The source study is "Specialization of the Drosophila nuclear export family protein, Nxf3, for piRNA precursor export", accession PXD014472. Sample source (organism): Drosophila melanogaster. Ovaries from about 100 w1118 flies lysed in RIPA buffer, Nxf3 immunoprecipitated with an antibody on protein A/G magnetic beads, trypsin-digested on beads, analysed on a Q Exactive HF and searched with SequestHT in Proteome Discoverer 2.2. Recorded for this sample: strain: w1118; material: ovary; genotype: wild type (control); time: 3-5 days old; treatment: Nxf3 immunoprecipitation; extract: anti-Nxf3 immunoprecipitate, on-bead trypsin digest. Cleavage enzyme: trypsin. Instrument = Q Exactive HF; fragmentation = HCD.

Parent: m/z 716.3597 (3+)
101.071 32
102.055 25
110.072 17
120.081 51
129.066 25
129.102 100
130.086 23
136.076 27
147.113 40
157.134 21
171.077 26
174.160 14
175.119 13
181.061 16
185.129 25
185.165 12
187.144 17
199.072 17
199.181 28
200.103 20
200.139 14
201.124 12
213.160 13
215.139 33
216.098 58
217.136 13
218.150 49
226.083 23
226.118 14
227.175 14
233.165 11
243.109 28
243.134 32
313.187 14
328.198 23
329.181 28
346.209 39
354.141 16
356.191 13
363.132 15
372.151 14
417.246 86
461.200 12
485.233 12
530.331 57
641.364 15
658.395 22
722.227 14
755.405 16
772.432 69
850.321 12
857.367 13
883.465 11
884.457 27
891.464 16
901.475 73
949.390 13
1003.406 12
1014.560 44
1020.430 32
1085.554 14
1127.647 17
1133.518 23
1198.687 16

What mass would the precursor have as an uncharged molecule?
From (m/z − 1.00728) × 3 we get 2146.057 Da.

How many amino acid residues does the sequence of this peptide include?
19 residues long.

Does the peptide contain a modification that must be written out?
Yes. To be listed: oxidation on M3.

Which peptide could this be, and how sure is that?
TNM[Oxidation]EDDKVALLENQLAQAK 99%

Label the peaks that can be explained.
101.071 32 immonium Q
102.055 25 immonium E
110.072 17 unassigned
120.081 51 unassigned
129.066 25 unassigned
129.102 100 y_1-H2O
130.086 23 y_1-NH3
136.076 27 unassigned
147.113 40 y_1
157.134 21 internal AL-CO
171.077 26 unassigned
174.160 14 unassigned
175.119 13 unassigned
181.061 16 unassigned
185.129 25 internal AL
185.165 12 unassigned
187.144 17 unassigned
199.072 17 b_2-NH3
199.181 28 internal LL-CO
200.103 20 internal AQ
200.139 14 y_2-H2O
201.124 12 y_2-NH3
213.160 13 unassigned
215.139 33 internal LE-CO
216.098 58 b_2
217.136 13 unassigned
218.150 49 y_2
226.083 23 unassigned
226.118 14 unassigned
227.175 14 internal LL
233.165 11 unassigned
243.109 28 internal NQ
243.134 32 internal LE
313.187 14 internal QLA
328.198 23 y_3-H2O
329.181 28 y_3-NH3
346.209 39 y_3
354.141 16 internal ENQ-H2O
356.191 13 internal NQL
363.132 15 b_3
372.151 14 internal ENQ
417.246 86 y_4
461.200 12 unassigned
485.233 12 internal LENQ
530.331 57 y_5
641.364 15 y_6-NH3
658.395 22 y_6
722.227 14 b_6
755.405 16 y_7-NH3
772.432 69 y_7
850.321 12 b_7
857.367 13 unassigned
883.465 11 y_8-H2O
884.457 27 unassigned
891.464 16 unassigned
901.475 73 y_8
949.390 13 b_8
1003.406 12 b_9-NH3
1014.560 44 y_9
1020.430 32 b_9
1085.554 14 unassigned
1127.647 17 y_10
1133.518 23 b_10
1198.687 16 y_11

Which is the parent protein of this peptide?
MIP08601p (Tm1-RA, C1C3D3), residues 102 to 120; the same sequence is also encoded elsewhere (other genes: 1).

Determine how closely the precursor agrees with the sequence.
Theoretical m/z 716.3598; mass error -0.2 ppm.

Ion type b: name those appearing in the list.
b2, b3, b6, b7, b8, b9 and b10.